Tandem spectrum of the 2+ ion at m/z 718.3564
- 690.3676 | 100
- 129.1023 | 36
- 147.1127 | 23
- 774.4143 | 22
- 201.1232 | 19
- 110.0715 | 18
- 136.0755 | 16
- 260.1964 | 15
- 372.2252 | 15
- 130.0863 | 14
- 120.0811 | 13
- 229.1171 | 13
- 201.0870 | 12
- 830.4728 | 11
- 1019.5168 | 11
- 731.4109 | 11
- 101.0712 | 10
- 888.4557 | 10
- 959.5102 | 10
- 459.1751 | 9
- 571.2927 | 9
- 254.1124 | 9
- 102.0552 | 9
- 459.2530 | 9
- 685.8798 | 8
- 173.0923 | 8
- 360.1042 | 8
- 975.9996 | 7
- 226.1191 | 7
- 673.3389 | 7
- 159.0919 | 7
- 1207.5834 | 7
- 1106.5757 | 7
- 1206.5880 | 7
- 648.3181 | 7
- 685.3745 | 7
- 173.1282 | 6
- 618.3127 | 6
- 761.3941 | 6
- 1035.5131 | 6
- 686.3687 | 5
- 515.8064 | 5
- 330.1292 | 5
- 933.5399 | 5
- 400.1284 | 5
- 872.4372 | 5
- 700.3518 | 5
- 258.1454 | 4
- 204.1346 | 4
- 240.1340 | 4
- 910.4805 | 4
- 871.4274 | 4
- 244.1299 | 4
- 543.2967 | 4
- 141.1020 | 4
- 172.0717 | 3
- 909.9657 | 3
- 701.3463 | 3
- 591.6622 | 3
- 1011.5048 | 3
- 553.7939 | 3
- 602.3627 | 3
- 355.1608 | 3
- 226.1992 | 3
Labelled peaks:
mz,ion
129.1023,y_1-18
147.1127,y_1
130.0863,y_1-17
120.0811,imm F
201.0870,b_2
830.4728,y_7
731.4109,y_6
959.5102,y_8
102.0552,imm E
173.0923,a_2
1106.5757,y_9
618.3127,y_10(2+)
330.1292,b_3
204.1346,y_2
553.7939,y_9(2+)
602.3627,y_5
Proposed peptides:
* AEEFEVELERGK (prob. 0.99)
Matched intensity: 28% | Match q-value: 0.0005 | Protein match: Pyruvate carboxylase, mitochondrial (PC, P11498) | Residues: 1045-1056 | Cleavage: one end was not made by the enzyme | Order not fixed by the main ion series: A1-E2, L8-R10

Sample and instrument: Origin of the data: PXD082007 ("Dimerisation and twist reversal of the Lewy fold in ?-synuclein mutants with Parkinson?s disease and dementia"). This one is from Homo sapiens. Sarkosyl-insoluble pellets dissolved in hexafluoroisopropanol, dried, reduced/alkylated in urea, digested with Lys-C then trypsin, desalted on C18/Poros R3 stage tips; label-free LC-MS/MS on Q Exactive Plus Orbitrap. The sample: material: brain; extract: sarkosyl-insoluble fraction; clinical group: Parkinson's disease; method: label-free LC-MS/MS, Q Exactive Plus. The enzyme used for digestion was trypsin. Fragment ions were generated by HCD.